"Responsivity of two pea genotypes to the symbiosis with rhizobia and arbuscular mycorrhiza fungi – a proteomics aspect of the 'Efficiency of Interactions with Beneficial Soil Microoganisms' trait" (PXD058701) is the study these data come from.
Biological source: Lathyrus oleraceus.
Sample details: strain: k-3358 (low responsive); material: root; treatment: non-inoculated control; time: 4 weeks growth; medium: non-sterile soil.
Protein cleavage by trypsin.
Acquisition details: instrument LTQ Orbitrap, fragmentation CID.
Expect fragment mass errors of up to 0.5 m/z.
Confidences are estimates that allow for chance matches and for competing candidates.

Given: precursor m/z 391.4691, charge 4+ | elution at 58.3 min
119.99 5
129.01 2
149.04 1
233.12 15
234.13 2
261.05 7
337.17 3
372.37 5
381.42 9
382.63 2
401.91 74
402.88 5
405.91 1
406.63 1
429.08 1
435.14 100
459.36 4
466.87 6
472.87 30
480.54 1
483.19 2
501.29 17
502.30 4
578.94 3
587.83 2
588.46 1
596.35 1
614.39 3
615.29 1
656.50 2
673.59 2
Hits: {"FLSGLKDERVEAAK": 0.99}
Modifications: none | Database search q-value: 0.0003 | Species: Pisum sativum
Fragment annotation: [(337.17, "y6 2+"), (401.91, "y7 2+"), (459.36, "y8 2+"), (435.14, "y12 3+"), (261.05, "b2"), (381.42, "b7 2+"), (501.29, "b5-NH3"), (372.37, "b7-H2O 2+"), (233.12, "a2"), (472.87, "y13 3+ or b13 3+"), (502.30, "b5-NH3 isotope")]